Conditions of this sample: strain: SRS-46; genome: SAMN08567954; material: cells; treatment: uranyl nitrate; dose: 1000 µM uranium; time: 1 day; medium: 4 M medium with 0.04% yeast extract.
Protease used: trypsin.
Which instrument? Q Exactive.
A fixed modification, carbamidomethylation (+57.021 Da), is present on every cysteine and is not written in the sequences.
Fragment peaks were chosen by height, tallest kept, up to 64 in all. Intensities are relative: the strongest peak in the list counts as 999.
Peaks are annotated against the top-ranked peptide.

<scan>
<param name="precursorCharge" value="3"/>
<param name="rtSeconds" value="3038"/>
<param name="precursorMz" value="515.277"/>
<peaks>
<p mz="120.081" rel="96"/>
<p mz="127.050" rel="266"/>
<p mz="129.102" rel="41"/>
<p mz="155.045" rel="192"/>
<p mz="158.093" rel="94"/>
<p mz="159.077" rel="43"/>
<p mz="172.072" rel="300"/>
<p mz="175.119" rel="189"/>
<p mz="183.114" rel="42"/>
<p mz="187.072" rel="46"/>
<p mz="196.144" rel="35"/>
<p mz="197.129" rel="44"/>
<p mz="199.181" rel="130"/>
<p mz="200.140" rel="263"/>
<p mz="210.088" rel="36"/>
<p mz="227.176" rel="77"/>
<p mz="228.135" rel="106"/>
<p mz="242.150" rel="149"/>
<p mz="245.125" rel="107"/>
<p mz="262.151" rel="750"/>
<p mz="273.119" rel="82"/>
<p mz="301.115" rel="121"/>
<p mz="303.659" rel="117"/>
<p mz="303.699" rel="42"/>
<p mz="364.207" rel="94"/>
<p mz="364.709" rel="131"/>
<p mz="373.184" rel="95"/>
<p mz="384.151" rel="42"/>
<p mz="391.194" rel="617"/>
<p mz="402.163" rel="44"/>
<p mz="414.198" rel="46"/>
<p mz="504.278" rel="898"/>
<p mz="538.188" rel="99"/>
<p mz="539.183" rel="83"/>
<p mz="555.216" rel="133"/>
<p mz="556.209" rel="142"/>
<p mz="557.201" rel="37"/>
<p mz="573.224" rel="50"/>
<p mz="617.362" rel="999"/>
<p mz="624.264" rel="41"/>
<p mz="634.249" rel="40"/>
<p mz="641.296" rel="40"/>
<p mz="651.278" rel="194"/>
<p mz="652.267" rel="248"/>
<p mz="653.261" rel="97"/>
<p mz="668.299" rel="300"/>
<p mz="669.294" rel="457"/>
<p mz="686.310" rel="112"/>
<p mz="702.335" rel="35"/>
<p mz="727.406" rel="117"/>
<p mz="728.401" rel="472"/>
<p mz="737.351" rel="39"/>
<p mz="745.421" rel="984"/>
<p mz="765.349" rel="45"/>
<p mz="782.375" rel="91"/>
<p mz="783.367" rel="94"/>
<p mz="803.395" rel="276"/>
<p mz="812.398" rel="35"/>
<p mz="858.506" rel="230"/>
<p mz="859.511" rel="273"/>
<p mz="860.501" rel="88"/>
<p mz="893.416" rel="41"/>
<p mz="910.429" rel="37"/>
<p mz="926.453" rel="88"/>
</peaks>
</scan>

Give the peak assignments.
[(175.119, "y1"), (262.151, "y2"), (391.194, "y3"), (504.278, "y4"), (617.362, "y5"), (745.421, "y6"), (858.506, "y7"), (172.072, "b2"), (273.119, "b3"), (573.224, "b6"), (686.310, "b7"), (158.093, "y1-NH3"), (373.184, "y3-H2O"), (727.406, "y6-H2O"), (728.401, "y6-NH3"), (364.207, "y6-H2O^2"), (155.045, "b2-NH3"), (555.216, "b6-H2O"), (668.299, "b7-H2O"), (782.375, "b8-NH3"), (910.429, "b9-NH3"), (245.125, "a3"), (159.077, "internal TG"), (187.072, "internal GE"), (199.181, "internal LL-CO"), (200.140, "internal NL-CO"), (227.176, "internal LL"), (228.135, "internal NL"), (242.150, "internal LQ"), (301.115, "internal GEN"), (402.163, "internal NTGE"), (414.198, "internal GENL")]

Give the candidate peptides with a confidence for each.
GNTGENLLQLLESR [firm, 98%]

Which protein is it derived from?
Small ribosomal subunit protein uS4 (rpsD, A0A095ES79, Burkholderia cepacia), residues 85 to 98 (other genes whose proteins hold it: 1).

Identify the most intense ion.
Peak m/z 617.362 -> y5: the last 5 residues (LLESR), charge 1+.

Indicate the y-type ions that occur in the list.
y1, y2, y3, y4, y5, y6 and y7.